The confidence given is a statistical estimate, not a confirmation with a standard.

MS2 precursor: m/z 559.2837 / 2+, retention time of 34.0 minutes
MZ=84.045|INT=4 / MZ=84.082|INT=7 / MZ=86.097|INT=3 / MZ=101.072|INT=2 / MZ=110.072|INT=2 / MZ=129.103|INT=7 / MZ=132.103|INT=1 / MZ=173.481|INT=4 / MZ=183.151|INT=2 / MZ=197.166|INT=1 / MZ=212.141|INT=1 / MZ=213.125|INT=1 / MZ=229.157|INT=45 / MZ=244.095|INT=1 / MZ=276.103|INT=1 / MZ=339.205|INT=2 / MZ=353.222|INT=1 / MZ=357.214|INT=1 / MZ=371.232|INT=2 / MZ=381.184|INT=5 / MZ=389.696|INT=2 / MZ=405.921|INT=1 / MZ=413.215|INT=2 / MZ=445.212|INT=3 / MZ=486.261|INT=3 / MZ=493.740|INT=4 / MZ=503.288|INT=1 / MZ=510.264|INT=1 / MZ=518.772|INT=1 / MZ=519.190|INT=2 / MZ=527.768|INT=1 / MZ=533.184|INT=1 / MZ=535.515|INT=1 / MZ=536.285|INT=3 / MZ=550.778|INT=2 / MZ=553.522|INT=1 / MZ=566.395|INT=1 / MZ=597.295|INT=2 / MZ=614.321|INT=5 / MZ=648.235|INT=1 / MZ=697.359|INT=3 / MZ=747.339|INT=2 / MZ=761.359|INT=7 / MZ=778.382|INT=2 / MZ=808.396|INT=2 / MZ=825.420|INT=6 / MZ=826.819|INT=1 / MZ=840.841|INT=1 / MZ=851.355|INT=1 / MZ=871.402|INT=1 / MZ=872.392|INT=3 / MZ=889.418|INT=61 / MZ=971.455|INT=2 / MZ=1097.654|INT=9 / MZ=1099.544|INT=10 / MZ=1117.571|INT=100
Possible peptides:
1. KLEDQM[Oxidation]QPI [99%]
Modifications: oxidation on M6 | Precursor mass error: +3.9 ppm | Share of listed intensity explained: 81% | Backbone bonds with an ion: 6 of 8 | Protein: Ciliary microtubule inner protein 5 (CIMIP5, Q96LR7) | Species: Homo sapiens | Measured neutral mass: 1116.553 Da
Labelled peaks:
132.103 y1+
229.157 y2+
357.214 y3+
747.339 y6+
371.232 b3+
486.261 b4+
614.321 b5+
761.359 b6+
381.184 b6++
889.418 b7+
445.212 b7++
493.740 b8++
339.205 y3-H2O+
971.455 y8-H2O+
353.222 b3-H2O+
597.295 b5-NH3+
697.359 b6-CH4SO+
825.420 b7-CH4SO+
871.402 b7-H2O+
872.392 b7-NH3+
550.778 precursor-NH3++
1117.571 precursor+
244.095 internal DQ
276.103 internal QM[Oxidation]
519.190 internal DQM[Oxidation]Q
84.045 imm. E-H2O
84.082 imm. K-NH3
86.097 imm. L/I
101.072 imm. Q

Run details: Source species: Homo sapiens. Experimental condition: run type: fraction series; strain: SK-N-MC expressing HLA-A*02:01; material: cells; health: Ewing sarcoma; treatment: untreated; extract: HLA class I peptides (bb7.2 immunoprecipitation); fraction: 6. Undigested sample; no protease applied. Spectra from Orbitrap Fusion.